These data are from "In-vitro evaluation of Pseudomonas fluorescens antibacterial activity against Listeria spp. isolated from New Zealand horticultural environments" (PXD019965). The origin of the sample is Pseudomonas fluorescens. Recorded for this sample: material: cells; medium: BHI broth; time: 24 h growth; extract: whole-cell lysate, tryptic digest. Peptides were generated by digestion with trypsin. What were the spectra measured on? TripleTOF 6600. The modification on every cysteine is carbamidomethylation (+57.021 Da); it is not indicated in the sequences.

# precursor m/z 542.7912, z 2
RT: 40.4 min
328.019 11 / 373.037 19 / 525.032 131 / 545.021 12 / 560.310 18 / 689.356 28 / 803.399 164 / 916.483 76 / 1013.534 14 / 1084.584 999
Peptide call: APINENISAR (secure, 99%)
PTMs: none
Formula: C45H77N15O16
Calculated mass: 1083.5673 Da
Error: +0.5 ppm
Explained intensity: 20%
Backbone bonds with an ion: 5 of 9
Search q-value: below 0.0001
Source protein: Translation initiation factor IF-3 (infC, C3JZN6)
Species: Pseudomonas fluorescens
Precursor neutral mass: 1083.568 Da
Ions assigned:
803.399 → y7
916.483 → y8
689.356 → y6
560.310 → y5
1013.534 → y9